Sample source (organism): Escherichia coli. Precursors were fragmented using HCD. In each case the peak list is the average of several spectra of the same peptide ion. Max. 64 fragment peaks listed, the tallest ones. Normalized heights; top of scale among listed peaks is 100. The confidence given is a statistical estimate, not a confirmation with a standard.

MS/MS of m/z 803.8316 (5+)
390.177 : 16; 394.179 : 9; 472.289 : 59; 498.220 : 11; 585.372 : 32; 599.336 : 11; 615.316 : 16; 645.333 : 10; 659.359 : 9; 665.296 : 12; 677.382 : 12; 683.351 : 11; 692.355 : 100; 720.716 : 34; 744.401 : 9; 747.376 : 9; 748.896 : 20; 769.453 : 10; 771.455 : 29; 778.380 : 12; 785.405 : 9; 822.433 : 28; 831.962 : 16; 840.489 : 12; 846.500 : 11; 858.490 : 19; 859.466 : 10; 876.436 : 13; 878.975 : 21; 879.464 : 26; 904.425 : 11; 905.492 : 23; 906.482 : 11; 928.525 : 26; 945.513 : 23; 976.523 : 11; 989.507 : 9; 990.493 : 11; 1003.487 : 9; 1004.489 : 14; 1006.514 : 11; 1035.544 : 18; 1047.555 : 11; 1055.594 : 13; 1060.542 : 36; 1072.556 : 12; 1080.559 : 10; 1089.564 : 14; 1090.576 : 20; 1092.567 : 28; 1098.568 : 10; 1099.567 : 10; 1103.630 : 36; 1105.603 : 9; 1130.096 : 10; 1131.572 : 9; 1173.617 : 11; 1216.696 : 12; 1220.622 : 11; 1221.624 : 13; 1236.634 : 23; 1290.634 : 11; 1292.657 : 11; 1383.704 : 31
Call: GDHNQLISSIKDKLLPLGDDVIFIPGHGPLSTLGYER
How sure: very likely, 90%
Modified residues: none
Formula: C181H288N48O55
Share of listed intensity explained: 37%
From protein: Hydroxyacylglutathione hydrolase GloC (gloC, P75849)
Location: 166-202
Organism: Escherichia coli
Peak assignments:
390.177 : 16 "?"; 394.179 : 9 "?"; 472.289 : 59 "?"; 498.220 : 11 "int PLGDD"; 585.372 : 32 "?"; 599.336 : 11 "?"; 615.316 : 16 "y11++"; 645.333 : 10 "?"; 659.359 : 9 "?"; 665.296 : 12 "b6"; 677.382 : 12 "?"; 683.351 : 11 "y13-H2O++"; 692.355 : 100 "y13++"; 720.716 : 34 "b20+++"; 744.401 : 9 "?"; 747.376 : 9 "?"; 748.896 : 20 "y14++"; 769.453 : 10 "?"; 771.455 : 29 "?"; 778.380 : 12 "b7"; 785.405 : 9 "?"; 822.433 : 28 "y15++"; 831.962 : 16 "b15++"; 840.489 : 12 "?"; 846.500 : 11 "?"; 858.490 : 19 "?"; 859.466 : 10 "?"; 876.436 : 13 "?"; 878.975 : 21 "y16++"; 879.464 : 26 "y16++ isotope"; 904.425 : 11 "?"; 905.492 : 23 "?"; 906.482 : 11 "?"; 928.525 : 26 "?"; 945.513 : 23 "?"; 976.523 : 11 "?"; 989.507 : 9 "?"; 990.493 : 11 "?"; 1003.487 : 9 "?"; 1004.489 : 14 "?"; 1006.514 : 11 "?"; 1035.544 : 18 "y9"; 1047.555 : 11 "?"; 1055.594 : 13 "?"; 1060.542 : 36 "?"; 1072.556 : 12 "?"; 1080.559 : 10 "b20++"; 1089.564 : 14 "?"; 1090.576 : 20 "?"; 1092.567 : 28 "y10"; 1098.568 : 10 "?"; 1099.567 : 10 "?"; 1103.630 : 36 "?"; 1105.603 : 9 "?"; 1130.096 : 10 "b21++"; 1131.572 : 9 "?"; 1173.617 : 11 "?"; 1216.696 : 12 "?"; 1220.622 : 11 "?"; 1221.624 : 13 "?"; 1236.634 : 23 "?"; 1290.634 : 11 "b12-H2O"; 1292.657 : 11 "?"; 1383.704 : 31 "y13"